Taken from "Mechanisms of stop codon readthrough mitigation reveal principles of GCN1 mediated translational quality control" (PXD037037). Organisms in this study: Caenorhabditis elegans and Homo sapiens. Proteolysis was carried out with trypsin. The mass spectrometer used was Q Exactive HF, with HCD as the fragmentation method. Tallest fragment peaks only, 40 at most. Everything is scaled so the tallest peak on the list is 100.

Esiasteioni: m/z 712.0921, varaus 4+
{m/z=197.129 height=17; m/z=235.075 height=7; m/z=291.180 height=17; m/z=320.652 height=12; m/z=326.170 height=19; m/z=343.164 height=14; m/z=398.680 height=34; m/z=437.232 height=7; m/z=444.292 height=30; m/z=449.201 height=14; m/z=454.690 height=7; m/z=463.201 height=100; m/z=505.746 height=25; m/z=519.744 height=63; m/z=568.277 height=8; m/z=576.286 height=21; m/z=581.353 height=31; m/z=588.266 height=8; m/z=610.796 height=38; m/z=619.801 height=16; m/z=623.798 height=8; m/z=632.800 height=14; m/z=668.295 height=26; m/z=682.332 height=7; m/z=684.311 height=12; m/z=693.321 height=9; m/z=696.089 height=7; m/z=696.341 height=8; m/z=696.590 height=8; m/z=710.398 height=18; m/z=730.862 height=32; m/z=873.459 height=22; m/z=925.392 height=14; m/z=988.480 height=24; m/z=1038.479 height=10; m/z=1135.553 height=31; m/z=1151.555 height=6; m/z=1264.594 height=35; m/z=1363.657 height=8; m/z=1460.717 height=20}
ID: MNREHQELLSM[Oxidation]PVEFDYEHGLVR, very strong
Mods: oxidation on M11
Calculated monoisotopic mass: 2844.3323 Da
Share of listed intensity explained: 92%
Cleavages seen: 15 of 22
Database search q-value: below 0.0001
Protein match: Vitellogenin-6 (vit-6, P18948)
Position in protein: 111-133
Taxon: Caenorhabditis elegans
Neutral mass: 2844.339 Da
Marked peaks:
197.13 PV internal
235.08 SM[Oxidation] internal
291.18 y(5)++
326.17 PVE internal
398.68 b(6)++
437.23 y(7)++
444.29 y(4)
454.69 b(7)-NH3++
463.20 b(7)++
519.74 b(8)++
568.28 y(9)++
576.29 b(9)++
581.35 y(5)
588.27 PVEFD internal
610.80 b(10)-H2O++
619.80 b(10)++
623.80 y(10)-H2O++
632.80 y(10)++
668.30 b(5)
682.33 y(11)++
684.31 b(11)-H2O++
693.32 b(11)++
696.09 precursor-CH4SO++++
696.34 precursor-CH4SO++++ isotope
696.59 precursor-CH4SO++++ 2nd isotope
710.40 y(6)
730.86 y(12)++
873.46 y(7)
925.39 b(7)
988.48 y(8)
1038.48 b(8)
1135.55 y(9)
1151.56 b(9)
1264.59 y(10)
1363.66 y(11)
1460.72 y(12)